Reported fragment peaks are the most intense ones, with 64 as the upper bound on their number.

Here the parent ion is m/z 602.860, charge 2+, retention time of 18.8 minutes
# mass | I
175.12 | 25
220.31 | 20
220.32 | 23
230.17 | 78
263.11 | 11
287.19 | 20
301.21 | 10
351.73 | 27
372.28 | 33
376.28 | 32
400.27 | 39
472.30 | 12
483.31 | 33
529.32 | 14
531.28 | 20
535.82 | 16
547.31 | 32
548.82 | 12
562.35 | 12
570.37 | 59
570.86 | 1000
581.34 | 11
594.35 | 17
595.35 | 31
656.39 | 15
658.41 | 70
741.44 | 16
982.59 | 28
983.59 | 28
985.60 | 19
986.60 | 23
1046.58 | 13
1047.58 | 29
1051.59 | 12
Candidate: [+229.1629]-GLM[+15.9949]PNAK[+229.1629] (prob. 0.90)
Modifications: a TMT 6/10/11-plex tag on the N-terminus, oxidation on M3 and a TMT 6/10/11-plex tag on K7
Formula: C47[13C]8H95N11[15N]2O14S
Explained intensity: 73%
Cleavages seen: 4 of 6
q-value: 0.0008
Protein match: Large ribosomal subunit protein uL1 (rplA, A0A6P1ZIH1)
Position in protein: 134-140
Species: Oceanidesulfovibrio marinus
Order not fixed by the main ion series: P4-A6
Ion assignments: precursor-CH4SO^2 = 570.86; cleaved tag = 230.17; y4 = 658.41; b2 = 400.27; b3-CH4SO = 483.31; a2 = 372.28; y1 = 376.28; b3 = 547.31; b1 = 287.19; y5-CH4SO = 741.44

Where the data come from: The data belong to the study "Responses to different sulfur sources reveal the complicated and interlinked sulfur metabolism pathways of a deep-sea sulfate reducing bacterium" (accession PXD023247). The biological source of the sample is Oceanidesulfovibrio marinus. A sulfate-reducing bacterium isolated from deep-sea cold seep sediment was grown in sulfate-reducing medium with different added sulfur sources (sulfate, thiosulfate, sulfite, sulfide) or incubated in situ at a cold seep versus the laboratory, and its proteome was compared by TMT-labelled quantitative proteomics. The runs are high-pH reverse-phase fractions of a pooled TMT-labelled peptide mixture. Enzyme used for proteolysis: trypsin. Data were collected with HCD fragmentation on Q Exactive Plus.